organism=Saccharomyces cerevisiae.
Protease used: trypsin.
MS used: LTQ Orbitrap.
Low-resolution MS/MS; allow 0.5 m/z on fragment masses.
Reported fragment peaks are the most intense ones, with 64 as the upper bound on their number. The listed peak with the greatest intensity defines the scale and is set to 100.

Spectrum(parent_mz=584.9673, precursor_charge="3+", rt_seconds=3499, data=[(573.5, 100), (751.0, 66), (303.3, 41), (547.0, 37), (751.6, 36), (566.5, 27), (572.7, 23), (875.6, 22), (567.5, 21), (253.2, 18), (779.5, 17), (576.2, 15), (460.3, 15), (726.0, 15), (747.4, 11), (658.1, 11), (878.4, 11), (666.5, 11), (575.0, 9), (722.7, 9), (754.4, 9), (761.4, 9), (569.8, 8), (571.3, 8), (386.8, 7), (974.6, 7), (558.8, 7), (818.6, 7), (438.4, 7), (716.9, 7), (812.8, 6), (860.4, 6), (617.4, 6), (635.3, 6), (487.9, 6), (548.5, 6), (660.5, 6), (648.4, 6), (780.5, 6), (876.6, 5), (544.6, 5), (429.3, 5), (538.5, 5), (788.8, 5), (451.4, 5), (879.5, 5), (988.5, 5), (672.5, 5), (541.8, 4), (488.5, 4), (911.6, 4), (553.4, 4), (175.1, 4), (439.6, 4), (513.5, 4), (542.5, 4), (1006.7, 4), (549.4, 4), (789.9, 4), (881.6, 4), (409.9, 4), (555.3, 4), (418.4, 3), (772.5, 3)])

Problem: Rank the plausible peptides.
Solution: {"DHGEGGIIVGASLEDKR": "99%"}

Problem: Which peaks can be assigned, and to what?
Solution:
| m/z | ion |
|---|---|
| 175.1 | y1+ |
| 253.2 | b2+ |
| 303.3 | y2+ |
| 418.4 | y3+ |
| 438.4 | y8++ |
| 487.9 | y9++ |
| 544.6 | y10++ |
| 547.0 | y16+++ |
| 553.4 | b6+ |
| 648.4 | b7-H2O+ |
| 658.1 | y13++ |
| 660.5 | y5+ |
| 666.5 | b7+ |
| 722.7 | y14++ |
| 726.0 | b15++ |
| 747.4 | y6+ |
| 751.0 | y15++ |
| 761.4 | b8-H2O+ |
| 779.5 | b8+ |
| 780.5 | b8+ M+1 |
| 818.6 | y7+ |
| 875.6 | y8+ |
| 876.6 | y8+ M+1 |
| 878.4 | b9+ |
| 879.5 | b9+ M+1 |
| 974.6 | y9+ |
| 1006.7 | b11+ |

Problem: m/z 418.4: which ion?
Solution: The ion at m/z 418.4 is y3+, corresponding to the last 3 residues (DKR), charge 1+.